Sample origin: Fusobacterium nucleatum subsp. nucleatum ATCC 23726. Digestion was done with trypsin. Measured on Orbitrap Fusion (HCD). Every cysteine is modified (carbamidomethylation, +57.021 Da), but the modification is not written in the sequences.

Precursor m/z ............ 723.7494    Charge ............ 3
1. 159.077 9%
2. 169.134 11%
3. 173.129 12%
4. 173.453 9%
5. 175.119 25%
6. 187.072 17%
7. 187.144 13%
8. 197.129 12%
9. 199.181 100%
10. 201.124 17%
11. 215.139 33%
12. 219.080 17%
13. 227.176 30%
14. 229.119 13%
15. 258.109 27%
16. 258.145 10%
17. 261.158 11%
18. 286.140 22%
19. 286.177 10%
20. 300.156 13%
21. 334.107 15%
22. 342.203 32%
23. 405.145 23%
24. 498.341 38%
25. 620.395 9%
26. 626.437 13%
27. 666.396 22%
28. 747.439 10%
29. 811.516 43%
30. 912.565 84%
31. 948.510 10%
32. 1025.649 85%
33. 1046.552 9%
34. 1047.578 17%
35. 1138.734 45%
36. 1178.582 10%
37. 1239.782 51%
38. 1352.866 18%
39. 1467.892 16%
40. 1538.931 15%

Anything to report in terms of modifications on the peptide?
Yes, it is modified: oxidation on M6.

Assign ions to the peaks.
[(175.119, "y_1 +R"), (498.341, "y_4 +PLL"), (626.437, "y_5 +K"), (811.516, "y_7 +GQ"), (912.565, "y_8 +T"), (1025.649, "y_9 +I"), (1138.734, "y_10 +I"), (1239.782, "y_11 +T"), (620.395, "y_11²⁺"), (1352.866, "y_12 +L"), (1467.892, "y_13 +D"), (1538.931, "y_14 +A"), (227.176, "b_2 +LI"), (342.203, "b_3 +D"), (199.181, "a_2"), (159.077, "TG internal"), (187.072, "DA internal"), (187.144, "LT-CO internal"), (197.129, "LT-H2O internal"), (201.124, "ID-CO internal"), (215.139, "LT internal"), (219.080, "AM[+15.9949] internal"), (229.119, "ID internal"), (258.109, "DAA internal"), (300.156, "IDA internal"), (334.107, "M[+15.9949]AD internal"), (405.145, "DAAM[+15.9949] internal")]

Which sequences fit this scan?
* LIDAAM[+15.9949]ADLTIITGQKPLLR [0.99]

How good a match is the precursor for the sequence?
From the calculated m/z, 723.7486, an error of +1.1 ppm follows.